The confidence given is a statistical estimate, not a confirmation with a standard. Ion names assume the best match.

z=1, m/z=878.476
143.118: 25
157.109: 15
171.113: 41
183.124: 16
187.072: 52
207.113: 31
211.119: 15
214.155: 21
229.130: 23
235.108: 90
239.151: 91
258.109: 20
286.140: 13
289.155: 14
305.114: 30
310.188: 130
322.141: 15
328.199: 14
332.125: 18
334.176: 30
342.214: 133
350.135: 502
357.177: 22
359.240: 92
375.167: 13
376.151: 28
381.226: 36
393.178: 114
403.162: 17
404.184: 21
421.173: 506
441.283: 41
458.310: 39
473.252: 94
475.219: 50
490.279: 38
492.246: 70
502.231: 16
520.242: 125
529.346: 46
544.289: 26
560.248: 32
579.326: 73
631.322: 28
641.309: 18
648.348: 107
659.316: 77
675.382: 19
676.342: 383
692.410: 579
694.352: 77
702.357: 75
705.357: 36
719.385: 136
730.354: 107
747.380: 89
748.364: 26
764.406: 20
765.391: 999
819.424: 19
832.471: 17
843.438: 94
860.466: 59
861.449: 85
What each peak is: internal-AV-CO (143.118); internal-AV (171.113); b2 (187.072); internal-YA-CO (207.113); internal-YA (235.108); a3 (322.141); internal-YAV (334.176); b3 (350.135); y3 (359.240); a4 (393.178); b4-H2O (403.162); b4 (421.173); y4-NH3 (441.283); y4 (458.310); internal-YAVR (490.279); a5 (492.246); b5-H2O (502.231); b5 (520.242); y5 (529.346); a6 (648.348); b6-NH3 (659.316); y6-NH3 (675.382); b6 (676.342); y6 (692.410); a7 (719.385); b7-NH3 (730.354); b7 (747.380); precursor-H2O (860.466); precursor-NH3 (861.449)
Candidates:
  GEYAVRAI (confident, 99%)
Modifications: none
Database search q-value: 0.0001
Organism: Homo sapiens
Observed mass: 877.469 Da

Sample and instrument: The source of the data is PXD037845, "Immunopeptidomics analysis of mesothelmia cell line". The sample derives from Homo sapiens. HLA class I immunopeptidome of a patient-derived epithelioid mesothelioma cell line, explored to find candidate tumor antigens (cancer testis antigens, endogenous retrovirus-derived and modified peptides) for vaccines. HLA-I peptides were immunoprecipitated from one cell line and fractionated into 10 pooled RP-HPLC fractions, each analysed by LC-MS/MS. Data were acquired on peptides that had not been treated with a protease. Analysis was carried out on Orbitrap Fusion.